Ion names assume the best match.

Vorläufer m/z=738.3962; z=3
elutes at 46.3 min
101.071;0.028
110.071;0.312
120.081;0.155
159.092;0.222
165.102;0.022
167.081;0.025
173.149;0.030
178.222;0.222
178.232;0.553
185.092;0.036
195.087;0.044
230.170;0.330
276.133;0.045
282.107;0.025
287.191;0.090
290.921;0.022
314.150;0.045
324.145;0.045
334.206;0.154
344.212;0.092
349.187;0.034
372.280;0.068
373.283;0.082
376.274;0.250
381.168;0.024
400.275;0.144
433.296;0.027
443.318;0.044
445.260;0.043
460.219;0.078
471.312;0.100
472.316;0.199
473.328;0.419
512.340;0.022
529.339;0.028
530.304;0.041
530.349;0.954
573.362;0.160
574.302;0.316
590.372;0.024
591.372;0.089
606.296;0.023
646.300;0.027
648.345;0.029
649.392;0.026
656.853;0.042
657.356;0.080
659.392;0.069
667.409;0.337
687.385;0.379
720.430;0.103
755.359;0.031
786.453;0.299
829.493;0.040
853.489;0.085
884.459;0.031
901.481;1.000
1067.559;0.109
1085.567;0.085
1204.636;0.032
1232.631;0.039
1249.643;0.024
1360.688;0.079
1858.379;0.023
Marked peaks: y1 +K[TMT6plex] (376.274) | y2 +P (473.328) | y3 +G (530.349) | y4 +H (667.409) | y4^2 (334.206) | y5 +W (853.489) | y9^2 (656.853) | b1 +[TMT6plex]-N (344.212) | b2 +T (445.260) | b3 +E (574.302) | b4 +L (687.385) | b5 +V (786.453) | b6 +D (901.481) | b8 +PS (1085.567) | b9 +F (1232.631) | b10 +Q (1360.688) | y3-H2O (512.340) | y9-NH3^2 (648.345) | b6-NH3 (884.459) | b8-H2O (1067.559) | a4 (659.392) | a9 (1204.636) | int(PS-H2O) (167.081) | int(PS) (185.092) | int(HG) (195.087) | int(FQ) (276.133) | int(WH) (324.145) | int(WHG) (381.168) | int(PSFQ) (460.219) | int(PSFQW) (646.300) | imm(Q) (101.071) | imm(H) (110.071) | imm(F) (120.081) | imm(W) (159.092) | tag ion (230.170)
Rank 1: [TMT6plex]-NTELVDPSFQWHGPK[TMT6plex] (high)
Calculated monoisotopic mass: 2212.1682 Da
Backbone bonds with an ion: 13 of 14
Protein: Zona pellucida binding protein (Zpbp, Q6AXU2)
Taxon: Rattus norvegicus
Residues the ladder does not order: P7-S8

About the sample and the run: Sample source (organism): Rattus norvegicus. Proteins were proteolysed with trypsin. The instrument in this experiment was Q Exactive; ions were fragmented by HCD.